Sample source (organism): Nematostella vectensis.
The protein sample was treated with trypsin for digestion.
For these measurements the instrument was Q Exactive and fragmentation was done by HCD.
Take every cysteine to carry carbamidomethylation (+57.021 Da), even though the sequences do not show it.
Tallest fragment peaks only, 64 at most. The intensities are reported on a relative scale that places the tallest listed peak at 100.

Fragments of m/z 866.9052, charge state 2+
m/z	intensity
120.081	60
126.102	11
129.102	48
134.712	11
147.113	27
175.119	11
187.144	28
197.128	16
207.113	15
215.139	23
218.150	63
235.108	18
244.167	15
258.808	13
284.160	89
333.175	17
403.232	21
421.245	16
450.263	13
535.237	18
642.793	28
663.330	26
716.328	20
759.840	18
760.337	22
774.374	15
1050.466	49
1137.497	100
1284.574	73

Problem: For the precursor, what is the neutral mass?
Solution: 1731.796 Da, obtained as 2 × (m/z − 1.00728).

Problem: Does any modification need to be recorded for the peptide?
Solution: No modification to report.

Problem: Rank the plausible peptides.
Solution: {"ITSFFSGSNEKSDDAK": "confident"}

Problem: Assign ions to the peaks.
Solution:
1137.497: y11+
284.160: b3-H2O+
1284.574: y12+
218.150: y2+
120.081: immonium F
1050.466: y10+
129.102: y1-H2O+
187.144: a2+
642.793: y12++
147.113: y1+
663.330: y6+
215.139: b2+
760.337: y14++ M+1
716.328: y13++
235.108: int(SF)
759.840: y14++
535.237: y5+
333.175: y3+
197.128: b2-H2O+
207.113: int(SF-CO)
774.374: y7-H2O+

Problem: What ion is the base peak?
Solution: At m/z 1137.497 the ion is y11+, which denotes the last 11 residues (SGSNEKSDDAK), charge 1+.

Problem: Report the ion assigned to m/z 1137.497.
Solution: That peak, m/z 1137.497, is y11+: the last 11 residues (SGSNEKSDDAK), charge 1+.

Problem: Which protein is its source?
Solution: Hypoxia up-regulated protein 1 (NEMVEDRAFT_v1g172038, A7SM46), residues 580 to 595.